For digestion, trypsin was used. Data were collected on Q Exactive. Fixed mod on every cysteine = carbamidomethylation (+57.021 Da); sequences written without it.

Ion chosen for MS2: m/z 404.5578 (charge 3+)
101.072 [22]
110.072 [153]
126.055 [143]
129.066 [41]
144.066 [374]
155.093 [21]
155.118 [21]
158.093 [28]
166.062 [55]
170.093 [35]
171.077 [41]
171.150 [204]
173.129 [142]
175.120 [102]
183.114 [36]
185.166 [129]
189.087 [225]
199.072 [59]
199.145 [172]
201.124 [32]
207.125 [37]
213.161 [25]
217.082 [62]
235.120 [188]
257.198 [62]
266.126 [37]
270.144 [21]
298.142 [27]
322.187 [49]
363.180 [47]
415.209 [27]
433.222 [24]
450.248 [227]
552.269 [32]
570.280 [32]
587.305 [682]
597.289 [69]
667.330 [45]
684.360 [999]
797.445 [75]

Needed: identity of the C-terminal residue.
Arginine (R).

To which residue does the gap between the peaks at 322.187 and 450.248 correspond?
Delta = 128.061; match: glutamine (Q) (residue mass 128.059).

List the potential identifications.
DTVVLPHQFR
Probability: 99%

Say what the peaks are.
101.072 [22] Imm-Q
110.072 [153] Imm-H
126.055 [143] none
129.066 [41] none
144.066 [374] none
155.093 [21] none
155.118 [21] none
158.093 [28] y1-NH3
166.062 [55] none
170.093 [35] none
171.077 [41] none
171.150 [204] internal VV-CO
173.129 [142] internal TV-CO
175.120 [102] y1
183.114 [36] internal TV-H2O
185.166 [129] internal VL-CO
189.087 [225] a2
199.072 [59] b2-H2O
199.145 [172] internal VV
201.124 [32] internal TV
207.125 [37] internal PH-CO
213.161 [25] internal VL
217.082 [62] b2
235.120 [188] internal PH
257.198 [62] none
266.126 [37] internal HQ
270.144 [21] none
298.142 [27] b3-H2O
322.187 [49] y2
363.180 [47] internal PHQ
415.209 [27] none
433.222 [24] y3-NH3
450.248 [227] y3
552.269 [32] none
570.280 [32] y4-NH3
587.305 [682] y4
597.289 [69] none
667.330 [45] y5-NH3
684.360 [999] y5
797.445 [75] y6